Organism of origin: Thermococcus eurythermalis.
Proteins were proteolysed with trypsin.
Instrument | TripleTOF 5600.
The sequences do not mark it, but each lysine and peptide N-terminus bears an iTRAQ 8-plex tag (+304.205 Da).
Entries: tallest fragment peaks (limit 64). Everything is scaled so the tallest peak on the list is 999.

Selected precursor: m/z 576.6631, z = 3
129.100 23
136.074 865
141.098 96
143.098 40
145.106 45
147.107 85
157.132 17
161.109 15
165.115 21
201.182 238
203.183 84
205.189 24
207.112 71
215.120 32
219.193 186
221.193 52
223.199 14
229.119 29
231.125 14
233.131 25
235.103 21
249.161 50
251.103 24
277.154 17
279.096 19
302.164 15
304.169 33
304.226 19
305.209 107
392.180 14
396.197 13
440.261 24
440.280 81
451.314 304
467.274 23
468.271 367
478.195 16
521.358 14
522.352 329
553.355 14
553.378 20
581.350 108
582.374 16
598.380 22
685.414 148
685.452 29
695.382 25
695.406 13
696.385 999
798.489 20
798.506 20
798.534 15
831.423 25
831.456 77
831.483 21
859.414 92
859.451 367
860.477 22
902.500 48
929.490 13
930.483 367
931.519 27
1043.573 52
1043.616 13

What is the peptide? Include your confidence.
YIDYALYAK
Confidence in the match: very strong, 99%

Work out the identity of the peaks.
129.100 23 ?
136.074 865 imm(Y)
141.098 96 ?
143.098 40 ?
145.106 45 ?
147.107 85 ?
157.132 17 ?
161.109 15 ?
165.115 21 ?
201.182 238 ?
203.183 84 ?
205.189 24 ?
207.112 71 ?
215.120 32 ?
219.193 186 ?
221.193 52 ?
223.199 14 ?
229.119 29 ?
231.125 14 ?
233.131 25 ?
235.103 21 ?
249.161 50 int LY-CO
251.103 24 int DY-CO
277.154 17 int LY
279.096 19 int DY
302.164 15 ?
304.169 33 ?
304.226 19 ?
305.209 107 intact tag
392.180 14 int IDY
396.197 13 ?
440.261 24 ?
440.280 81 a1
451.314 304 y1
467.274 23 ?
468.271 367 b1
478.195 16 ?
521.358 14 ?
522.352 329 y2
553.355 14 a2
553.378 20 ?
581.350 108 b2
582.374 16 ?
598.380 22 ?
685.414 148 y3
685.452 29 ?
695.382 25 ?
695.406 13 ?
696.385 999 b3
798.489 20 ?
798.506 20 y4
798.534 15 ?
831.423 25 ?
831.456 77 a4
831.483 21 ?
859.414 92 ?
859.451 367 b4
860.477 22 ?
902.500 48 ?
929.490 13 ?
930.483 367 b5
931.519 27 ?
1043.573 52 b6
1043.616 13 ?

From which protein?
Hydroxymethylglutaryl-CoA synthase (TEU_00580, A0A097QR58), residues 335 to 343.

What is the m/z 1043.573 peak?
m/z 1043.573 is identified as b6, representing the first 6 residues (YIDYAL), charge 1+.

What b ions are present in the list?
b1, b2, b3, b4, b5 and b6.